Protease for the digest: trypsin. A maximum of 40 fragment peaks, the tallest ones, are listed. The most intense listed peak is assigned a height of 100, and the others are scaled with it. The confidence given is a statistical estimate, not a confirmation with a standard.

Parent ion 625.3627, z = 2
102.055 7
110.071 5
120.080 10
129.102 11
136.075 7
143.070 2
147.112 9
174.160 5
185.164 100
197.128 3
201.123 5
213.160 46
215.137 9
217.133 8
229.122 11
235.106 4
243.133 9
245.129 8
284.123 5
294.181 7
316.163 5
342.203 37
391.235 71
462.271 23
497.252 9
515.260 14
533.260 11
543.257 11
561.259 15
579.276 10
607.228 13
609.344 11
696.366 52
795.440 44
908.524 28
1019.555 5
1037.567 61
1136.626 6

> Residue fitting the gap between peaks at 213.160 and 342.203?
The interval measures 129.043 and matches glutamate (E), residue mass 129.043.

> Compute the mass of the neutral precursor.
M = (m/z − 1.00728) × 2 = 1248.711 Da.

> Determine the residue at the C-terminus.
Lysine, written K.

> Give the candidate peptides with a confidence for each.
LVELVSFAPFK (prob. 99%)

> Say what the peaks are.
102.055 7 imm E
110.071 5 n/a
120.080 10 imm F
129.102 11 y1-H2O
136.075 7 n/a
143.070 2 n/a
147.112 9 y1
174.160 5 n/a
185.164 100 a2
197.128 3 n/a
201.123 5 n/a
213.160 46 b2
215.137 9 int EL-CO
217.133 8 int PF-CO
229.122 11 n/a
235.106 4 int SF
243.133 9 int EL
245.129 8 int PF
284.123 5 n/a
294.181 7 y2
316.163 5 int FAP
342.203 37 b3
391.235 71 y3
462.271 23 y4
497.252 9 n/a
515.260 14 n/a
533.260 11 n/a
543.257 11 n/a
561.259 15 n/a
579.276 10 n/a
607.228 13 n/a
609.344 11 y5
696.366 52 y6
795.440 44 y7
908.524 28 y8
1019.555 5 y9-H2O
1037.567 61 y9
1136.626 6 y10

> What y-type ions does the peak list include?
y1, y2, y3, y4, y5, y6, y7, y8, y9 and y10.

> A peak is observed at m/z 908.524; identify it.
m/z: 908.524 | Ion: y8 | Description: the last 8 residues (LVSFAPFK), charge 1+

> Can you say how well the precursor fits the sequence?
The computed m/z is 625.3632; the error is therefore -0.8 ppm.